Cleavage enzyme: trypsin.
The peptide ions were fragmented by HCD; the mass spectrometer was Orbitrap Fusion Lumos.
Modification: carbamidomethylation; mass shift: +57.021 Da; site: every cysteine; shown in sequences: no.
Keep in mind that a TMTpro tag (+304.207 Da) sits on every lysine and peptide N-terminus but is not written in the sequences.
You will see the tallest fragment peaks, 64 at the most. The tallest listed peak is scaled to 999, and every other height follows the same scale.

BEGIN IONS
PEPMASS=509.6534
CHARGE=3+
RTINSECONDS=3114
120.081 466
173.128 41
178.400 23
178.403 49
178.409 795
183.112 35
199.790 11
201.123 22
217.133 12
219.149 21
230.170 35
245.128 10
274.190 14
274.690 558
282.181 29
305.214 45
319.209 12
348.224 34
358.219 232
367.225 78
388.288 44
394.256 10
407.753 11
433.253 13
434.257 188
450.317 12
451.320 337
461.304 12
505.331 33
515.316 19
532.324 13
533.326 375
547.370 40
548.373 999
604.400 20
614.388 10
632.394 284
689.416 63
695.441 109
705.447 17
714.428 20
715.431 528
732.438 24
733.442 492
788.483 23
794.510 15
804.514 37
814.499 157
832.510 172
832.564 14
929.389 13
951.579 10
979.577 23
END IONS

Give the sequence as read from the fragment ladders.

Neutral precursor mass: 1525.938 Da, from m/z 509.6534 at charge 3+.

From the C-terminus, the y series, with water plus one proton (19.018) as its origin:
y1 451.320: +432.302 = K(+304.21)
y2 548.373: +97.053 = P
y3 695.441: +147.068 = F
y4 794.510: +99.069 = V
Spacing between the final y ion and MH+: 732.44 = an unread stretch

From the N-terminus, the b series, with one proton (1.007) as its origin:
b1 434.257: +433.250 = E with the terminal +304.21
b2 533.326: +99.069 = V
b3 632.394: +99.068 = V
b4 733.442: +101.048 = T
b5 832.510: +99.068 = V
b6 979.577: +147.067 = F
Step from the final b ion to the whole peptide (MH+ - H2O): 529.36 = a gap that could be K(+304.21) + P

EVVTVFPK matches; calculated mass 1525.937 Da.

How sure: secure, 99%
Fragment assignments:
imm. F	120.081
int VT-CO	173.128
int VT-H2O	183.112
int VT	201.123
int FP-CO	217.133
int FP	245.128
y2^2+	274.690
intact tag	305.214
y3^2+	348.224
b1	434.257
y1	451.320
a2	505.331
b2-H2O	515.316
b2	533.326
y2	548.373
a3	604.400
b3-H2O	614.388
b3	632.394
y3	695.441
a4	705.447
b4-H2O	715.431
b4	733.442
y4	794.510
a5	804.514
b5-H2O	814.499
b5	832.510
a6	951.579
b6	979.577